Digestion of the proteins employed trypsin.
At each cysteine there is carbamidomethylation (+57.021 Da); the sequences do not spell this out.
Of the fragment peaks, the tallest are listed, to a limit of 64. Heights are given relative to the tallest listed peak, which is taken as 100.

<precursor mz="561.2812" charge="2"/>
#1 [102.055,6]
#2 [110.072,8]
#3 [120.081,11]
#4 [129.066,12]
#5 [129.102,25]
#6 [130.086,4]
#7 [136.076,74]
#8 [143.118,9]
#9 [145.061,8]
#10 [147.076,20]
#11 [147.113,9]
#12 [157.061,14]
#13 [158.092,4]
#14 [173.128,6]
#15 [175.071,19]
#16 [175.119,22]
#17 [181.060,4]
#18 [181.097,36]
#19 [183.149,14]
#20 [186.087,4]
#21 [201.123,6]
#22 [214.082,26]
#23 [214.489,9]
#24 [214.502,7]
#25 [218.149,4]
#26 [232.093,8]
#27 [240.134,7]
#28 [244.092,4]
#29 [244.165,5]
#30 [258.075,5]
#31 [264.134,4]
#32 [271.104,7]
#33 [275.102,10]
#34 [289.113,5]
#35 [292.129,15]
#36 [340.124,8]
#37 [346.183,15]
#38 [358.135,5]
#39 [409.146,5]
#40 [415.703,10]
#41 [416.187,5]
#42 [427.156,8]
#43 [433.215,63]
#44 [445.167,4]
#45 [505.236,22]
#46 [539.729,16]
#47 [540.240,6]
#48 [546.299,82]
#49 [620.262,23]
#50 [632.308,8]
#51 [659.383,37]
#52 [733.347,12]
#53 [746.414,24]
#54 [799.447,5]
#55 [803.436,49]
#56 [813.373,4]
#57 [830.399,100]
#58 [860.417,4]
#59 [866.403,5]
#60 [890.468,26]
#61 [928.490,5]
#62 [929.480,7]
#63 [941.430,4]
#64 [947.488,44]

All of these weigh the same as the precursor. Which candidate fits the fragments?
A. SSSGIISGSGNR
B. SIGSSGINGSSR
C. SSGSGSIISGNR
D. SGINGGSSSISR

Answer: C
Looking at matched b and y ions, we get 6 for A, 3 for B, 11 for C and 3 for D.

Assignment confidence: 99%
Labelled peaks:
145.061  internal-SG
147.076  a2
157.061  b2-H2O
158.092  y1-NH3
173.128  internal-SI-CO
175.071  b2
175.119  y1
201.123  internal-SI
214.082  b3-H2O
232.093  b3
289.113  internal-SGSG
346.183  y3
358.135  b5-H2O
416.187  y4-NH3
433.215  y4
445.167  b6-H2O
546.299  y5
659.383  y6
746.414  y7
803.436  y8
890.468  y9
929.480  y10-H2O
947.488  y10